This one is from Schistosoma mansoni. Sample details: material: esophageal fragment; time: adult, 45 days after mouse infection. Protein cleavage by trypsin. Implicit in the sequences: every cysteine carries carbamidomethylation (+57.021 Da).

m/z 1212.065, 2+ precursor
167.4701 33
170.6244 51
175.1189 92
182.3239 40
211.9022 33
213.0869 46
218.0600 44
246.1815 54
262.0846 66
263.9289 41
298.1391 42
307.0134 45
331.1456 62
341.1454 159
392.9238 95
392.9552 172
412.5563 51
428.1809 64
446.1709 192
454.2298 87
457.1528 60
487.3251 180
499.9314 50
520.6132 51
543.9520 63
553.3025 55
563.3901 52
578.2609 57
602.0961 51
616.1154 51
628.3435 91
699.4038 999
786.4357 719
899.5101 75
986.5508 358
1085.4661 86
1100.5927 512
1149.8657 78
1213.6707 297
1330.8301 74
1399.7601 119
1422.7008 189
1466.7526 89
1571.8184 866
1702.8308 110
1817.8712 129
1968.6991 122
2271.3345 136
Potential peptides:
  SSTCGLDSTDWLNSLSPDQLVK (prob. 0.90)
Modified residues: only the fixed ones; Matched intensity: 57%; Cleavages seen: 10 of 21; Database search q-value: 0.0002; Precursor neutral mass: 2422.115 Da
Labelled peaks: 213.0869 internal PD, 218.0600 internal CG, 246.1815 y2+, 262.0846 internal TC, 331.1456 internal CGL, 341.1454 internal PDQ, 446.1709 internal CGLD, 454.2298 internal PDQL, 487.3251 y4+, 699.4038 y6+, 786.4357 y7+, 899.5101 y8+, 986.5508 y9+, 1100.5927 y10+, 1213.6707 y11+, 1399.7601 y12+, 1817.8712 y16+